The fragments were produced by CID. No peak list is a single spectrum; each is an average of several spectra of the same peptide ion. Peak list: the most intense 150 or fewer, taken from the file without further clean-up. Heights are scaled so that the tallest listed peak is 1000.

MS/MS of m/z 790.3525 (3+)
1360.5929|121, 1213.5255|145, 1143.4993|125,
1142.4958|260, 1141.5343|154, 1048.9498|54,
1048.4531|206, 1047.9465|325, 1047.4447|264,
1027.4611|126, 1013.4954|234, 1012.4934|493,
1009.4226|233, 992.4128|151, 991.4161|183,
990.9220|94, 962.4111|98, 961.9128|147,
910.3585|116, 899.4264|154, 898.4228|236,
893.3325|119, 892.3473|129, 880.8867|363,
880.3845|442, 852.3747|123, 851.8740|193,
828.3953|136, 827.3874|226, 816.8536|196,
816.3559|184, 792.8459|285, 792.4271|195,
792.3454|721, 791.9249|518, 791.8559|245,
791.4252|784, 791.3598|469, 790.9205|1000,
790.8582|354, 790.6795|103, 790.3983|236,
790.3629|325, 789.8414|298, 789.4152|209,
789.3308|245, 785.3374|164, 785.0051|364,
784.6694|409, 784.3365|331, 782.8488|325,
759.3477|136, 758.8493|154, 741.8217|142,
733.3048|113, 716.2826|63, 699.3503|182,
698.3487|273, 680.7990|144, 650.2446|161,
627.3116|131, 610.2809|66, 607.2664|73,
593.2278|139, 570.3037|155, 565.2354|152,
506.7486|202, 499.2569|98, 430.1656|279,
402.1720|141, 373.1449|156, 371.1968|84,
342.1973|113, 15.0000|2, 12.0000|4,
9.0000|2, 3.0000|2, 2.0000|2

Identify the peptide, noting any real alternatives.
QFGGGYGADGVFADEAEAQQHSK 99%

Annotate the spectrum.
880.38 [y17^2]; 784.67 [p-H2O^3 13C]; 785.01 [p-H2O^3 13C2]; 880.89 [y17^2 13C]; 784.34 [p-H2O^3]; 1047.95 [y21^2 13C]; 430.17 [b5-NH3]; 698.35 [y6]; 1047.44 [y21^2]; 1142.50 [y10]; 898.42 [y8]; 1009.42 [b11]; 827.39 [y7]; 1048.45 [y21^2 13C2]; 816.85 [y15^2 13C]; 851.87 [y16^2]; 816.36 [y15^2]; 991.42 [b11-H2O]; 699.35 [y6 13C]; 785.34 [p-H2O^3 13C3]; 650.24 [b7-NH3]; 373.14 [b4-NH3]; 899.43 [y8 13C]; 758.85 [y14^2]; 992.41 [b11-H2O 13C]; 961.91 [y18^2]; 1213.53 [y11]; 680.80 [y12^2]; 593.23 [b6-NH3]; 759.35 [y14^2 13C]; 828.40 [y7 13C]; 627.31 [y5]; 892.35 [b10-H2O]; 1027.46 [y9]; 1143.50 [y10 13C]; 852.37 [y16^2 13C]; 1360.59 [y12]; 893.33 [b10-NH3]; 910.36 [b10]; 499.26 [y4]; 962.41 [y18^2 13C]; 371.20 [y3]; 607.27 [y11^2]; 610.28 [y5-NH3]; 1048.95 [y21^2 13C3]

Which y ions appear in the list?
y3, y4, y5, y6, y7, y8, y9, y10, y11, y12, y14, y15, y16, y17, y18 and y21.

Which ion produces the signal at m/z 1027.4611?
The ion y9 gives the peak at m/z 1027.4611; it corresponds to the last 9 residues (EAEAQQHSK), charge 1+.

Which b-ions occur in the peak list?
b10 and b11.